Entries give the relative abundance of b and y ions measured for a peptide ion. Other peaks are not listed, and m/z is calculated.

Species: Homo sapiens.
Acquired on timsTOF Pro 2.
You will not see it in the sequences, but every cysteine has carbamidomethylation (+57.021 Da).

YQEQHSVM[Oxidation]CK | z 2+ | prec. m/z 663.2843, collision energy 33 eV
292.129 ... 489 (b2+)
421.172 ... 999 (b3+)
454.179 ... 938 (y3+)
553.247 ... 877 (y4+)
640.279 ... 204 (y5+)
773.321 ... 265 (b6+)
777.338 ... 428 (y6+)
872.390 ... 428 (b7+)
905.397 ... 204 (y7+)
1019.425 ... 224 (b8+)

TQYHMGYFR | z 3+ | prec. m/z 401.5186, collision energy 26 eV
230.114 ... 93 (b2+)
322.187 ... 424 (y2+)
405.689 ... 386 (y6++)
485.251 ... 139 (y3+)
487.221 ... 259 (y7++)
530.236 ... 42 (b4+)
542.272 ... 999 (y4+)
673.313 ... 899 (y5+)
810.372 ... 123 (y6+)
973.435 ... 85 (y7+)

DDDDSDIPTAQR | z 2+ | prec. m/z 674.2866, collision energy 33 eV
231.061 ... 85 (b2+)
346.088 ... 49 (b3+)
374.215 ... 49 (y3+)
461.115 ... 274 (b4+)
475.262 ... 109 (y4+)
548.147 ... 162 (b5+)
572.315 ... 999 (y5+)
663.174 ... 245 (b6+)
685.399 ... 227 (y6+)
776.258 ... 93 (b7+)
800.426 ... 113 (y7+)
873.311 ... 22 (b8+)
887.458 ... 99 (y8+)
1117.512 ... 43 (y10+)

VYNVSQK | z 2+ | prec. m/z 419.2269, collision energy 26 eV
275.171 ... 326 (y2+)
362.203 ... 337 (y3+)
377.182 ... 119 (b3+)
461.272 ... 434 (y4+)
575.315 ... 999 (y5+)
738.378 ... 521 (y6+)

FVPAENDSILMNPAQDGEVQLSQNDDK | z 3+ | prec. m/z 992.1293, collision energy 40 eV
262.140 ... 533 (y2+)
377.167 ... 813 (y3+)
474.225 ... 999 (y8++)
491.210 ... 373 (y4+)
523.759 ... 893 (y9++)
544.277 ... 293 (b5+)
619.268 ... 373 (y5+)
674.305 ... 133 (y12++)
706.300 ... 972 (y6+)
738.334 ... 639 (y13++)
819.384 ... 519 (y7+)
822.379 ... 773 (y15++)
860.378 ... 266 (b8+)
879.400 ... 866 (y16++)
944.921 ... 333 (y17++)
947.443 ... 693 (y8+)
973.463 ... 346 (b9+)
1001.463 ... 413 (y18++)
1046.511 ... 586 (y9+)
1175.554 ... 146 (y10+)
1475.661 ... 133 (y13+)

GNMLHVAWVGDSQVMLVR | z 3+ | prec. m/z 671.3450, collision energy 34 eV
274.187 ... 189 (y2+)
303.112 ... 238 (b3+)
373.223 ... 173 (y6++)
387.271 ... 287 (y3+)
416.196 ... 87 (b4+)
416.739 ... 106 (y7++)
455.224 ... 211 (b8++)
502.763 ... 200 (y9++)
504.758 ... 162 (b9++)
518.312 ... 999 (y4+)
533.269 ... 219 (b10++)
552.298 ... 189 (y10++)
553.255 ... 151 (b5+)
590.782 ... 253 (b11++)
617.380 ... 434 (y5+)
634.298 ... 249 (b12++)
652.324 ... 659 (b6+)
698.327 ... 222 (b13++)
723.361 ... 498 (b7+)
745.439 ... 256 (y6+)
747.862 ... 98 (b14++)
832.471 ... 464 (y7+)
909.440 ... 196 (b8+)
947.498 ... 132 (y8+)
1004.519 ... 151 (y9+)
1008.508 ... 200 (b9+)
1065.530 ... 90 (b10+)
1103.588 ... 132 (y10+)
1180.557 ... 87 (b11+)

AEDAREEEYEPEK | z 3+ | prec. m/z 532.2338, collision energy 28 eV
276.155 ... 185 (y2+)
373.208 ... 364 (y3+)
502.251 ... 207 (y4+)
640.294 ... 571 (y10++)
697.807 ... 999 (y11++)
762.328 ... 414 (y12++)
930.380 ... 235 (b8+)